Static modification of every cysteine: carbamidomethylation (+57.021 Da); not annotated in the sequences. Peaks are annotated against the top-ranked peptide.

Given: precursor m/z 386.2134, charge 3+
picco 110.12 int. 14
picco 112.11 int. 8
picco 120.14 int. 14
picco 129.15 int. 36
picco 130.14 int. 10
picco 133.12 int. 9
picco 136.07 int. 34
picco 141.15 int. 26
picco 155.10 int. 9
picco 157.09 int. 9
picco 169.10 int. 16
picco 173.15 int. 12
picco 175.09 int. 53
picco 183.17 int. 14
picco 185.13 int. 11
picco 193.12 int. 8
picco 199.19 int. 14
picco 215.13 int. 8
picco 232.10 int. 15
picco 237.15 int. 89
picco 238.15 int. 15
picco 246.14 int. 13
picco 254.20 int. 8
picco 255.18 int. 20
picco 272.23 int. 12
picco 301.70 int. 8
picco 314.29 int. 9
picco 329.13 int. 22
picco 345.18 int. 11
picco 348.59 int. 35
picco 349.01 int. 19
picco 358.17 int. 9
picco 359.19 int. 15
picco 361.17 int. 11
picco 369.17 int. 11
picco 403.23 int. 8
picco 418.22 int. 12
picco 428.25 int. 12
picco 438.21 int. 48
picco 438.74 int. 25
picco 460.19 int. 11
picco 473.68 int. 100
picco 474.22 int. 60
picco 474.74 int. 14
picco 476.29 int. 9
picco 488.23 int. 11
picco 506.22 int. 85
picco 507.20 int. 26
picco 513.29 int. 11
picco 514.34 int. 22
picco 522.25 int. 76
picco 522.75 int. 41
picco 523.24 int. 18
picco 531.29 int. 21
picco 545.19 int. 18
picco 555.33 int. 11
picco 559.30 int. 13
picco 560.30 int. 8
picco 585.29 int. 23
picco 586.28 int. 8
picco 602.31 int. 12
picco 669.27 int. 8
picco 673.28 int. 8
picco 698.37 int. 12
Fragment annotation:
157.09 → y_1-H2O
175.09 → y_1
183.17 → a_2
193.12 → b_2-H2O
254.20 → a_3
301.70 → y_5 2+
345.18 → y_2
348.59 → y_9 3+
358.17 → y_6 2+
438.21 → y_7 2+
473.68 → y_8 2+
474.22 → y_3
513.29 → y_4-H2O or y_9-H2O 2+
522.25 → y_9 2+
531.29 → y_4
555.33 → b_5
602.31 → y_5
Best hit: IPACIAGER[Methyl]R
Posterior probability: 60%
Not ruled out: IPACIAGE[Methyl]RR 30%
Neutral mass: 1155.618 Da

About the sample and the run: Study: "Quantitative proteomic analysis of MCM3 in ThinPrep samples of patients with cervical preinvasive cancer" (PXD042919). The sample analysed here came from Homo sapiens. The sample: material: cervical cytology cells (ThinPrep liquid-based sample); method: Orbitrap Fusion Lumos, DDA. The enzyme used for digestion was trypsin. Fragment tolerance: 0.5 m/z.